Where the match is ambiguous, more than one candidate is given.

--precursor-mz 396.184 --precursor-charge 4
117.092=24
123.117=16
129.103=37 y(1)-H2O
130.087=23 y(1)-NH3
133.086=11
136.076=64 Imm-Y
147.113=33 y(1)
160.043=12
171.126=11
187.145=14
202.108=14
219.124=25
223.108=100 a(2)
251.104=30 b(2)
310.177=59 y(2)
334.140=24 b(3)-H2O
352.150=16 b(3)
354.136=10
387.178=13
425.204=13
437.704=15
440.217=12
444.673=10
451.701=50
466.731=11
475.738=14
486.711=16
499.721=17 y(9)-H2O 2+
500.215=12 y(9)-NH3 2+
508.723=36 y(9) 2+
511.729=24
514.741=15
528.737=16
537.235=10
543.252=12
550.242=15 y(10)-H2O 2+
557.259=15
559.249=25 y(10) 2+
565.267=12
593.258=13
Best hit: SYTITGLQPGTDYK and a calcium ion in place of two protons (+37.947 Da), position not fixed by the fragments
Reliability: 0.40
Precursor neutral mass: 1580.707 Da

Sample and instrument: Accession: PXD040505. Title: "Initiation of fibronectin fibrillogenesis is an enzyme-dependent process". Species sampled: Homo sapiens. Proteins reduced with DTT, alkylated with iodoacetamide, trypsin digested in solution or in gel; C18 desalting; reverse-phase nanoLC on a Reprosil capillary; Q Exactive Plus or HF, positive mode, top 10 or top 18 HCD; MaxQuant or Andromeda search with lysine oxidation as a variable modification. Peptides were generated by digestion with trypsin. Fragmentation method: HCD.